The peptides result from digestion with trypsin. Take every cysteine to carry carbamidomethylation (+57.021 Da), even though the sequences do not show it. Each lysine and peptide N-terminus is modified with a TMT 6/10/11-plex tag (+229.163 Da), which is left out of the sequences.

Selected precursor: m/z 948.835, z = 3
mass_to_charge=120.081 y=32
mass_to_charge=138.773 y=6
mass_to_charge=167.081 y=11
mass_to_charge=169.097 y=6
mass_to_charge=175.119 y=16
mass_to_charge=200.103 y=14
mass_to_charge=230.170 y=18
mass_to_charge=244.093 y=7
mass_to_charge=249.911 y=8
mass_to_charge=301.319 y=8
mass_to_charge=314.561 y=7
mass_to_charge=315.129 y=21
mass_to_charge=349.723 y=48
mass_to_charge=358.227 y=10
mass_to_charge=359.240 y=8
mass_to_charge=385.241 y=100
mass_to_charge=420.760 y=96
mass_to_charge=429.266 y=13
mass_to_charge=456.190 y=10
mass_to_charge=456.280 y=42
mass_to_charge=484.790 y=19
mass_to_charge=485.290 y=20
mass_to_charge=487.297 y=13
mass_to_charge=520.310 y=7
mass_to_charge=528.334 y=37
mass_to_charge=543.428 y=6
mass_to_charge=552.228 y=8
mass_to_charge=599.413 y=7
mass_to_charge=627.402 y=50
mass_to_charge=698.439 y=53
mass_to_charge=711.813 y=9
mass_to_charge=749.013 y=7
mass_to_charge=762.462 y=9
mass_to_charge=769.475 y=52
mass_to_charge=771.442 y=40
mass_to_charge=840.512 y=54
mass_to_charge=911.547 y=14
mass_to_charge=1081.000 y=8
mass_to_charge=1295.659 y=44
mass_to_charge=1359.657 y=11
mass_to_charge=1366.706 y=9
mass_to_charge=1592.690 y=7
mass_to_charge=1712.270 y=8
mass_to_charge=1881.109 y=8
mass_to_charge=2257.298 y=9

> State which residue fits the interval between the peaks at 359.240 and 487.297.
The gap comes to 128.057. The residue that fits is glutamine (Q), residue mass 128.059.

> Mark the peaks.
y1 +R = 175.119 | y3 +AI = 359.240 | y4 +Q = 487.297 | y7 +GQV = 771.442 | y13 = 1359.657 | b1 +Q = 358.227 | b2 +A = 429.266 | b3 +V = 528.334 | b4 +V = 627.402 | b5 +A = 698.439 | b6 +A = 769.475 | b7 +A = 840.512 | b8 +A = 911.547 | y13-CH4SO = 1295.659 | y14-CH4SO = 1366.706 | int(AP) = 169.097 | int(QA) = 200.103 | int(GAD) = 244.093 | int(AGAD) = 315.129 | imm(F) = 120.081 | intact tag = 230.170

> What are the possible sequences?
  QAVVAAAAGADFIAPSAAM(ox)DGQVQAIR: very strong, 99%

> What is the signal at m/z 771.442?
The ion y7 accounts for m/z 771.442: the last 7 residues (GQVQAIR), charge 1+.

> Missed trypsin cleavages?
None.